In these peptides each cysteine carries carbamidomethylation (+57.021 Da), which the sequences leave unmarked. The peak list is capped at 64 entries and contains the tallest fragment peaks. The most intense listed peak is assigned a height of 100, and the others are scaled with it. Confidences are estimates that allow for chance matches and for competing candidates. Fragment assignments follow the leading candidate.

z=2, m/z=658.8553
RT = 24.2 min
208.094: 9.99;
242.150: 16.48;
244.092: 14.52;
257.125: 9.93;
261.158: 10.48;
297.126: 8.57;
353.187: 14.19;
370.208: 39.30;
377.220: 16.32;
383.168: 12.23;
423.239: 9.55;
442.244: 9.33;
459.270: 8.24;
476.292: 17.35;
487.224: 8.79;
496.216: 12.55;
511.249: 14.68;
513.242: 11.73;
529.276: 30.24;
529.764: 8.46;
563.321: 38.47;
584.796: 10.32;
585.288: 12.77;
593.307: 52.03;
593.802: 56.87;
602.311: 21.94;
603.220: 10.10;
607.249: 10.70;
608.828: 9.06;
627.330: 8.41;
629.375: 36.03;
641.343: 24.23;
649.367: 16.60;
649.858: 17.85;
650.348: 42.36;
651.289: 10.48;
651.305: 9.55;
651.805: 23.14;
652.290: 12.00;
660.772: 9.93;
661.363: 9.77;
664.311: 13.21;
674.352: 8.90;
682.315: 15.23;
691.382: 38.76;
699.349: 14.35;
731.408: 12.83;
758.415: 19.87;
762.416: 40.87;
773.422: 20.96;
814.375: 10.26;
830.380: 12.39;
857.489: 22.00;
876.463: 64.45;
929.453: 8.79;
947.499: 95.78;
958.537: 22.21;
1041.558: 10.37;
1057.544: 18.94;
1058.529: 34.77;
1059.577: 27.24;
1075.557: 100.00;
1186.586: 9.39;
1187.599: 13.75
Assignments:
y10: 1075.557
y9: 947.499
y8: 876.463
y11-NH3++: 593.802
y11-H2O++: 593.307
p-NH3++: 650.348
y7: 762.416
b3: 370.208
y6: 691.382
y5: 563.321
y10-NH3: 1058.529
y10-H2O++: 529.276
y11++: 602.311
y10-H2O: 1057.544
p-H2O++: 649.858
y4: 476.292
b2: 242.150
y3: 377.220
b3-NH3: 353.187
y11-NH3 isotope: 1187.599
int. QQ: 257.125
b4-H2O: 423.239
y11-NH3: 1186.586
y6-NH3: 674.352
y10-NH3++: 529.764
y4-NH3: 459.270
Shortlist:
- IQQANAQSVMVK 99%
Formula: C55H97N17O18S
Theoretical neutral mass: 1315.6918 Da
Backbone bonds with an ion: 9 of 11
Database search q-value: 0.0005
Observed mass: 1315.696 Da
Order not shown by the fragments: M10-K12

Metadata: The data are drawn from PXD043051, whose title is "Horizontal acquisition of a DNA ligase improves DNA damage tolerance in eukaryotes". Biological source: Adineta vaga. Sample details: material: whole animal soluble protein extract. Digestion protease: trypsin. The mass spectrometer was timsTOF Pro.